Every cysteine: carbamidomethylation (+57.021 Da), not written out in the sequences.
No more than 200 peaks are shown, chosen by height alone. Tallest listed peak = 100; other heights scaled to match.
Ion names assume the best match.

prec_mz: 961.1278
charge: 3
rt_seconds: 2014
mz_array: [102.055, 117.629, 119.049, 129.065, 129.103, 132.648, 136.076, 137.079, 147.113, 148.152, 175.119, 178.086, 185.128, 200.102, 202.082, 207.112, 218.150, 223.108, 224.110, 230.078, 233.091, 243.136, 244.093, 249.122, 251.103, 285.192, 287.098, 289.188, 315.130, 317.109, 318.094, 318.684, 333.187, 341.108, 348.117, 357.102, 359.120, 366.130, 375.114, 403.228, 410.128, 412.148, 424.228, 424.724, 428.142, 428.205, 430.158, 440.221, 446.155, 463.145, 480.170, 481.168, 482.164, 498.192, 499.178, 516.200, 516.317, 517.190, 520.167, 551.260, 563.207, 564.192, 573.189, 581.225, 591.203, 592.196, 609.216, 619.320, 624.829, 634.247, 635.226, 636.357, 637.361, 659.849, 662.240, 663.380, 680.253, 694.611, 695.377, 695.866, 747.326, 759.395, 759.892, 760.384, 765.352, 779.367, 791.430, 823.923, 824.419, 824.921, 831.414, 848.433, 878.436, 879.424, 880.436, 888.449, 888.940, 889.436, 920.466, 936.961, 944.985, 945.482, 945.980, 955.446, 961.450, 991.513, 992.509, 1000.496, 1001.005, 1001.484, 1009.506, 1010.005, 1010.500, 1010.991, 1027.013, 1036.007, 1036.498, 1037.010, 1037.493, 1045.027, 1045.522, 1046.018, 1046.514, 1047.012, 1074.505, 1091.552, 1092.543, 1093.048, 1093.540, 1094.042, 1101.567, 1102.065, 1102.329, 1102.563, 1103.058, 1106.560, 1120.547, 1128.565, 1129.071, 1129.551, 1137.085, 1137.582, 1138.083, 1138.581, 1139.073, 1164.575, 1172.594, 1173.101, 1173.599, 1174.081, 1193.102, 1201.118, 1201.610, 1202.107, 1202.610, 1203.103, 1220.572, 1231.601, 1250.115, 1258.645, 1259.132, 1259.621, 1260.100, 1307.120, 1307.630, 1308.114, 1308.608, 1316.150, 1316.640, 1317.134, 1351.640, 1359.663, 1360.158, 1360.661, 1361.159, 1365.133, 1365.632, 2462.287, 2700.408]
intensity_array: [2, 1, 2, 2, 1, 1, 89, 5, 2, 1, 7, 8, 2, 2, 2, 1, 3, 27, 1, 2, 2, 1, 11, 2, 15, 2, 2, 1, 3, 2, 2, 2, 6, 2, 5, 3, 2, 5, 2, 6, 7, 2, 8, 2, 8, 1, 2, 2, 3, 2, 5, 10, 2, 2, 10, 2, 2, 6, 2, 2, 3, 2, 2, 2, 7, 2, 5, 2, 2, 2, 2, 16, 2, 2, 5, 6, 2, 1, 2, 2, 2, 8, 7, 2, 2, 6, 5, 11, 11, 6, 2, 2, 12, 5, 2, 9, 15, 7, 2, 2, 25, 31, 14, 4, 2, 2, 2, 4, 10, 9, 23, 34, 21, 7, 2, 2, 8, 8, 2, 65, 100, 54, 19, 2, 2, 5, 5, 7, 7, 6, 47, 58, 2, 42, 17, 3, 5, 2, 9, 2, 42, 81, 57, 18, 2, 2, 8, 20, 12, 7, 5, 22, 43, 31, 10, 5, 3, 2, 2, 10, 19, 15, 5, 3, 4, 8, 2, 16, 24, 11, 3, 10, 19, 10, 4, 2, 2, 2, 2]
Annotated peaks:
175.119,y1
333.187,y3
636.357,y5
318.684,y5++
424.228,y7++
659.849,y12++
695.377,y13++
759.395,y14++
823.923,y15++
888.449,y16++
944.985,y17++
1009.506,y18++
1045.027,y19++
1101.567,y20++
1137.085,y21++
1172.594,y22++
1201.118,y23++
1316.150,y25++
1359.663,y26++
251.103,b2
366.130,b3
609.216,b6
680.253,b7
1000.496,y18-H2O++
1128.565,y21-NH3++
1250.115,y24-NH3++
233.091,b2-H2O
348.117,b3-H2O
463.145,b4-H2O
520.167,b5-H2O
591.203,b6-H2O
662.240,b7-H2O
223.108,a2
581.225,a6
955.446,precursor-NH3+++
129.065,internal GA
185.128,internal AL
200.102,internal QA
243.136,internal EL
244.093,internal DGA
315.130,internal DGAA
318.094,internal SN(+0.98)D
359.120,internal N(+0.98)DGA
375.114,internal SN(+0.98)DG
102.055,immonium E
136.076,immonium Y
137.079,immonium Y isotope
224.110,a2 isotope
637.361,y5 isotope
759.892,y14++ isotope
824.419,y15++ isotope
824.921,y15++ 2nd isotope
945.482,y17++ isotope
945.980,y17++ 2nd isotope
1010.005,y18++ isotope
1010.500,y18++ 2nd isotope
1045.522,y19++ isotope
1046.018,y19++ 2nd isotope
1046.514,y19++ 3rd isotope
1102.065,y20++ isotope
1102.563,y20++ 2nd isotope
1103.058,y20++ 3rd isotope
1137.582,y21++ isotope
1138.083,y21++ 2nd isotope
1138.581,y21++ 3rd isotope
1173.101,y22++ isotope
1173.599,y22++ 2nd isotope
1201.610,y23++ isotope
1202.107,y23++ 2nd isotope
1202.610,y23++ 3rd isotope
1360.158,y26++ isotope
1360.661,y26++ 2nd isotope
1361.159,y26++ 3rd isotope
Top candidate: YSN(+0.98)DGAALAELEEQAASANKPNFRGTR [0.99]
Chemical formula: C121H189N37O45
Cleavages seen: 19 of 26
Neutral mass: 2880.362 Da

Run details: Biological source: Homo sapiens. The sample: material: ejaculated spermatozoa. Peptides were produced with trypsin as the protease. These are HCD spectra.